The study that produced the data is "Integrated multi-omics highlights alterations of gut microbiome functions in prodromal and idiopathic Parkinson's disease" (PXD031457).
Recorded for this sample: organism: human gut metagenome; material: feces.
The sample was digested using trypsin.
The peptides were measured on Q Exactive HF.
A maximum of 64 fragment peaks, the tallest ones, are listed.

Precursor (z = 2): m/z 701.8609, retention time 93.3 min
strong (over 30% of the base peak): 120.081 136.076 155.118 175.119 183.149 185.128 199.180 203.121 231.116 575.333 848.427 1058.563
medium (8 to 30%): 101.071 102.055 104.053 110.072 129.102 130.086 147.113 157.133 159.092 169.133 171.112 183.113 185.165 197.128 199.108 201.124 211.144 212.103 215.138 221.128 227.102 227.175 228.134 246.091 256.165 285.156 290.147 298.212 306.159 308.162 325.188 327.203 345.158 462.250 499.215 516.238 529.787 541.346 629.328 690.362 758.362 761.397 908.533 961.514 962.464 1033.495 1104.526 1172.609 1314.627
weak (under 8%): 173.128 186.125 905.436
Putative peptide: VMNPLSADLGVMR (confidence 0.99)
Elemental formula: C59H103N17O18S2; Precursor error: -2.6 ppm; Intensity explained: 54%; Bond coverage: 10 of 12; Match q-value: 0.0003
Labelled peaks: 104.053 = Imm-M, 171.112 = int(LG), 173.128 = int(LS-CO), 175.119 = y1, 183.113 = int(LS-H2O), 183.149 = int(PL-CO), 201.124 = int(LS), 203.121 = a2, 211.144 = int(PL), 212.103 = int(NP), 231.116 = b2, 246.091 = int(MN), 306.159 = y2, 325.188 = int(NPL), 345.158 = b3, 462.250 = y4, 529.787 = y10++, 575.333 = y5, 690.362 = y6, 761.397 = y7, 848.427 = y8, 961.514 = y9, 1058.563 = y10, 1172.609 = y11